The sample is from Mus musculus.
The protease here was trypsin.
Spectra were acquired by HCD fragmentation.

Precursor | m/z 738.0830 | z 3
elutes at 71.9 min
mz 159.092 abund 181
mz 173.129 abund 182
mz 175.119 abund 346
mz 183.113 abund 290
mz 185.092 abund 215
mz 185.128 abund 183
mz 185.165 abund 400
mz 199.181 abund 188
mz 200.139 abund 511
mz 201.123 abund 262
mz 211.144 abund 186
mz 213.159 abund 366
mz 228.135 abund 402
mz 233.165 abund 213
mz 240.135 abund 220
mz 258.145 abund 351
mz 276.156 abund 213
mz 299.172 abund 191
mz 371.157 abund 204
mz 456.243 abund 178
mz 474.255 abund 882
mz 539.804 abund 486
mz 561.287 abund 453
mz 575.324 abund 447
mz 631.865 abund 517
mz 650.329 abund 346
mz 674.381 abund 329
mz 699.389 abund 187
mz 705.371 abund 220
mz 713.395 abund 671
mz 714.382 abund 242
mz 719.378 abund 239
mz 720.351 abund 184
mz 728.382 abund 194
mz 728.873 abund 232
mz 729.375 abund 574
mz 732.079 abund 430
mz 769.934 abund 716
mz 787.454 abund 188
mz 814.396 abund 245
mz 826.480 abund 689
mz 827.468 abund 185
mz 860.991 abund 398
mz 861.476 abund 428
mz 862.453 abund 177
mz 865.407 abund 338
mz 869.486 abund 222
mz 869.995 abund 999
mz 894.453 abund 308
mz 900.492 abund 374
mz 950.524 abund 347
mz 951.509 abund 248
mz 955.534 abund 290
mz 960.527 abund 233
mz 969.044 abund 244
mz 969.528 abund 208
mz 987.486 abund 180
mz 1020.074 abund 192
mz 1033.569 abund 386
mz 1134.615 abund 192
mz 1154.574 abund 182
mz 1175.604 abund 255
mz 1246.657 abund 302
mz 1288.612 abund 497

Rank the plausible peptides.
RREPIPSLEAIYLLSPTEK
Reliability: very strong, 99%

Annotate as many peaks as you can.
mz,ion
276.156,y2
474.255,y4
561.287,y5
674.381,y6
787.454,y7
950.524,y8
539.804,b9 2+
575.324,b10 2+
631.865,b11 2+
713.395,b12 2+
769.934,b13 2+
826.480,b14 2+
869.995,b15 2+
969.044,b17 2+
1033.569,b18 2+
258.145,y2-H2O
456.243,y4-H2O
1246.657,y11-NH3
860.991,b15-H2O 2+
861.476,b15-NH3 2+
960.527,b17-NH3 2+
732.079,p-H2O 3+
173.129,int SL-CO
183.113,int SL-H2O
185.092,int PS
185.128,int AI
201.123,int SL
211.144,int PI